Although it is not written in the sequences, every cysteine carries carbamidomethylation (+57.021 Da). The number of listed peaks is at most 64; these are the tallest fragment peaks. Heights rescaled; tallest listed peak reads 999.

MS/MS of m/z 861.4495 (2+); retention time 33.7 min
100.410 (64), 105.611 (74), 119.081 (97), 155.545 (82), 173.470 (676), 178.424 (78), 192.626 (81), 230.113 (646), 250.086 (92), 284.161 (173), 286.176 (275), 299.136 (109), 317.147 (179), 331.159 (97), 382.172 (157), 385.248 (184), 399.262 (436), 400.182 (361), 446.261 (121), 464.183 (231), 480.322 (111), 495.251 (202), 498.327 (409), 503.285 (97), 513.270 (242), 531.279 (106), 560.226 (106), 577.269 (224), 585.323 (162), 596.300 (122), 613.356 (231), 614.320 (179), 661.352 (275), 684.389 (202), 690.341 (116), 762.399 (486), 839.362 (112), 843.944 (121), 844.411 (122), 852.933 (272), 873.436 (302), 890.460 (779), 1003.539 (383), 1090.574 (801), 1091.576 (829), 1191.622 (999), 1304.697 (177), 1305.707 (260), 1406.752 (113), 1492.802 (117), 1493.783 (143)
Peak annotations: 446.261 y_4, 661.352 y_6 +NT, 762.399 y_7 +T, 890.460 y_8 +Q, 1003.539 y_9 +I, 1090.574 y_10 +S, 1191.622 y_11 +T, 1304.697 y_12 +L, 1492.802 y_14 +ST, 230.113 b_2 +TQ, 317.147 b_3 +S, 531.279 b_5 +TL, 873.436 y_8-NH3, 299.136 b_3-H2O, 400.182 b_4-H2O, 513.270 b_5-H2O, 614.320 b_6-H2O, 503.285 a_5, 852.933 p-NH3^2+, 1091.576 y_10 isotope, 1305.707 y_12 isotope
Best candidate: TQSTLTSIQTNTDLAK (near certain)
Mods: none; Explained intensity: 59%; Protein match: Putative zinc-finger domain-containing protein (red1, B6K7Q2); Protein positions: 184-199; Species: Schizosaccharomyces japonicus; Neutral mass: 1720.884 Da

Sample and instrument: Sample: Schizosaccharomyces japonicus. The peptides result from digestion with trypsin. Mass spectrometer Orbitrap Fusion, fragmentation HCD.